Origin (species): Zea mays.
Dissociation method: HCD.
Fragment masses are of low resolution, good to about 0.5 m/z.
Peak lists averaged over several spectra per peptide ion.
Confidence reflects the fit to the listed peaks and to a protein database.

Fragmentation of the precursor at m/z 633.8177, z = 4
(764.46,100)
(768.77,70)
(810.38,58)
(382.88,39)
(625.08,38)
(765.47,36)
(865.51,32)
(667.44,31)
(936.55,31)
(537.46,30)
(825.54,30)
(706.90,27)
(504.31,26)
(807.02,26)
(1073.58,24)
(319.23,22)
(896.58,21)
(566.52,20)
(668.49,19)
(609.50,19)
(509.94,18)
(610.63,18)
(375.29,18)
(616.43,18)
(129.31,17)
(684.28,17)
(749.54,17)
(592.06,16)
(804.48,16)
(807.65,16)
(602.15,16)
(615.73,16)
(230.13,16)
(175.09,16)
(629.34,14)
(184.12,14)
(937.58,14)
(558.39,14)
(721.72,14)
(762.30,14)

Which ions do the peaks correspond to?
* 175.09 = y1 +R
* 375.29 = y3 +SL
* 504.31 = y4 +E
* 667.44 = y5 +Y
* 764.46 = y6 +P
* 382.88 = y6++
* 865.51 = y7 +T
* 936.55 = y8 +A
* 1073.58 = y9 +H
* 537.46 = y9++
* 706.90 = y17+++
* 768.77 = y19+++ +GQ
* 807.02 = y20+++ +D
* 230.13 = b2 +ND
* 825.54 = b14-H2O++
* 629.34 = precursor-H2O++++
* 765.47 = y6 iso1
* 937.58 = y8 iso1

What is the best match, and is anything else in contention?
NDGQWRPQQHLVHATPYESLR
Match confidence: 0.99